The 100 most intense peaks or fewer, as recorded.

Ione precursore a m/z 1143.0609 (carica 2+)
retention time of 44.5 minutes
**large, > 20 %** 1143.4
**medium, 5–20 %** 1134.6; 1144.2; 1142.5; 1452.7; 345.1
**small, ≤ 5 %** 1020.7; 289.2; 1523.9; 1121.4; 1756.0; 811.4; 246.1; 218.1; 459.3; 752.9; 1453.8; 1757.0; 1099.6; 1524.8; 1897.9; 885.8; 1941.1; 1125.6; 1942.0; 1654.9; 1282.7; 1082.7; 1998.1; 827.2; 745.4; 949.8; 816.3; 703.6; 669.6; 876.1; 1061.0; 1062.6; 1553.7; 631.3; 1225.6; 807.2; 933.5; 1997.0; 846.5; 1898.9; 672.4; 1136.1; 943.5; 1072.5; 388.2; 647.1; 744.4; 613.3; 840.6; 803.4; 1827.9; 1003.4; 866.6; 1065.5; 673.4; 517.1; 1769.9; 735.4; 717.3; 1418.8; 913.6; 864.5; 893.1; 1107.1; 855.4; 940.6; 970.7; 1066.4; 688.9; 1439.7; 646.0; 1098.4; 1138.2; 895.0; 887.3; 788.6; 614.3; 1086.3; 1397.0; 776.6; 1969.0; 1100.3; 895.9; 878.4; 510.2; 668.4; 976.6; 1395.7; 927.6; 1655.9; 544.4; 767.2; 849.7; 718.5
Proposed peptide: NMVNATMAGLAELTTVEEVAAK + a sodium ion in place of a proton (+21.982 Da) (site open)
Match confidence: 90%
Alternatives: nothing close
Observed mass: 2284.107 Da
Annotated peaks: b2 at 246.1, y3 at 289.2, b3 at 345.1, y4 at 388.2, b4 at 459.3, y5 at 517.1, b6-H2O at 613.3, b6 at 631.3, b7-H2O at 744.4, b8-NH3 at 816.3, y8 at 846.5, y17++ at 878.4, b10 at 1003.4, y20++ at 1020.7, y21++ at 1086.3, b12 at 1225.6, y12 at 1282.7, y13 at 1395.7, b14 at 1439.7, y14 at 1452.7, y14 iso1 at 1453.8, y15 at 1523.9, y15 iso1 at 1524.8, y16 at 1654.9, y16 iso1 at 1655.9, y17 at 1756.0, y17 iso1 at 1757.0, b18 at 1897.9, b18 iso1 at 1898.9, y19 at 1941.1, y19 iso1 at 1942.0, b19 at 1997.0, b19 iso1 at 1998.1

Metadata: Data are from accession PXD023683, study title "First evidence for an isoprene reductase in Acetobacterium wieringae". The sample: organism: enrichment culture (Acetobacterium wieringae and Comamonas sp.); material: cells; medium: H2/bicarbonate minimal medium; treatment: no isoprene; time: 10 days. Proteolysis was carried out with trypsin. These are HCD spectra acquired on Orbitrap Fusion Lumos. Fragment m/z values are accurate only to about 0.5.